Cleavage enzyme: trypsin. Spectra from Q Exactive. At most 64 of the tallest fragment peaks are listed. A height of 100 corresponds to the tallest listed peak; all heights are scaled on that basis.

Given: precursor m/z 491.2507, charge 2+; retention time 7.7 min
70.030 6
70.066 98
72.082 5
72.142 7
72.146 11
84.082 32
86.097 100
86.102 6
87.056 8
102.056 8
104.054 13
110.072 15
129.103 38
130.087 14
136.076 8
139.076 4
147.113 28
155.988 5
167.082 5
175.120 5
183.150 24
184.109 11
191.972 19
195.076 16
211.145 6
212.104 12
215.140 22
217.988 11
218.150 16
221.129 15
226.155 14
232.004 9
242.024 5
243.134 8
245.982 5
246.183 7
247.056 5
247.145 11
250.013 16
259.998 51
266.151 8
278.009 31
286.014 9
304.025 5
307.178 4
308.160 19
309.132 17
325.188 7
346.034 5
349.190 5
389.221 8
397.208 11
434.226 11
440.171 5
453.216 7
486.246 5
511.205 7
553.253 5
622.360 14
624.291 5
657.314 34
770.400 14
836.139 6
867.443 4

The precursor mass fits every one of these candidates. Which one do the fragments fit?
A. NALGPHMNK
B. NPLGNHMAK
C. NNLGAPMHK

Chosen: B (NPLGNHMAK).

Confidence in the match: confident, 99%
Fragment annotation:
imm. P	70.066
imm. K-NH3	84.082
imm. L/I	86.097
a1+	87.056
imm. M	104.054
imm. H	110.072
y1-H2O+	129.103
y1-NH3+	130.087
y1+	147.113
int. PL-CO	183.150
a2+	184.109
b2-NH3+	195.076
int. PL	211.145
b2+	212.104
y2+	218.150
b3-H2O+	307.178
b3-NH3+	308.160
int. GNH	309.132
b3+	325.188
y3+	349.190
y8++	434.226
int. GNHM	440.171
y4+	486.246
y6+	657.314
y7+	770.400
y8+	867.443